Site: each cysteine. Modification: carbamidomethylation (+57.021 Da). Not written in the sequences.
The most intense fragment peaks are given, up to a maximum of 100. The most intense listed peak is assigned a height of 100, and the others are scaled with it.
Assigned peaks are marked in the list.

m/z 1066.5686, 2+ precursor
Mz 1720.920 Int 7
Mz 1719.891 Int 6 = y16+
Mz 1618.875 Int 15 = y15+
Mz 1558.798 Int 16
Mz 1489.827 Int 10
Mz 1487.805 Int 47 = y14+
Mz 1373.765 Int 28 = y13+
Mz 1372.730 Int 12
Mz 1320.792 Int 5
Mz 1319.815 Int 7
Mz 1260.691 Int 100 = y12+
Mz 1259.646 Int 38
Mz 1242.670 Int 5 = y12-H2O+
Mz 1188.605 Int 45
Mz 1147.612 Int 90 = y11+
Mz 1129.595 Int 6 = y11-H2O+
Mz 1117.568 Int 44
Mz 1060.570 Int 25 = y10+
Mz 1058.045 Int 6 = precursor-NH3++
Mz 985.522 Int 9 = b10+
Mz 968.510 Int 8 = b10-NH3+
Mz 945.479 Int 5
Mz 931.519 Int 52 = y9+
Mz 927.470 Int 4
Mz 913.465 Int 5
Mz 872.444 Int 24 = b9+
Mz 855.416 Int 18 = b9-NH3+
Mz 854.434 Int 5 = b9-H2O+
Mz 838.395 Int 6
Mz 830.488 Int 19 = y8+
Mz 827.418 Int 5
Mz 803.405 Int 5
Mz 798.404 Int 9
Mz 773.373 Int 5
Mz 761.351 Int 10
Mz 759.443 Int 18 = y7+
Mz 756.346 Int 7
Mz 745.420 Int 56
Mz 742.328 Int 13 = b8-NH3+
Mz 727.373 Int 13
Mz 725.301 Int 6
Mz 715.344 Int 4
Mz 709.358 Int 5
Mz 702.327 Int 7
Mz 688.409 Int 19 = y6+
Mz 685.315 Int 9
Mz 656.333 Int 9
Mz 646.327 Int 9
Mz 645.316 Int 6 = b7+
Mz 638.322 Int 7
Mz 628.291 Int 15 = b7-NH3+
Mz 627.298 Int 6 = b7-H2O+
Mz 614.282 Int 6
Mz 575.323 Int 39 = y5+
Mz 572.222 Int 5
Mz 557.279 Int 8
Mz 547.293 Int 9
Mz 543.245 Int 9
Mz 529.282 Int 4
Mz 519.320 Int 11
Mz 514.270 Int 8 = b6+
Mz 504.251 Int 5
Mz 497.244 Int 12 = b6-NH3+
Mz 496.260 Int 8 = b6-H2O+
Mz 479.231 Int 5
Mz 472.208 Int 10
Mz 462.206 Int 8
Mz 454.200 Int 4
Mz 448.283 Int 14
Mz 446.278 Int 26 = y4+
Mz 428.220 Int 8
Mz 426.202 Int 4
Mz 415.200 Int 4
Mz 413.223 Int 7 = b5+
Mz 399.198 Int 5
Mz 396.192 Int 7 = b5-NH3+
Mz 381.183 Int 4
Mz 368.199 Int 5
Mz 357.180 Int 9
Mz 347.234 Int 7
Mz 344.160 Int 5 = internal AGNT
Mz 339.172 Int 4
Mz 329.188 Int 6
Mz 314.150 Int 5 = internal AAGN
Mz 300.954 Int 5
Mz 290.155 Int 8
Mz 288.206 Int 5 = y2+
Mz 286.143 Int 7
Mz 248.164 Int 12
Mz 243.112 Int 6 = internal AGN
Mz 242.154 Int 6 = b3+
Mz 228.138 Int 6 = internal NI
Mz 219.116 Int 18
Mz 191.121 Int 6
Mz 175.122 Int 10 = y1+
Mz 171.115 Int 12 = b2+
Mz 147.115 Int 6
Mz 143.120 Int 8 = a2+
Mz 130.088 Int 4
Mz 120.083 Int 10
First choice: VAAGNTMNIISETAAIEGTIR - 99%
Error: +13.3 ppm
Explained intensity: 54%
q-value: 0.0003

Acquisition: The protease used was trypsin. Precursors were fragmented using HCD; instrument: Q Exactive HF-X.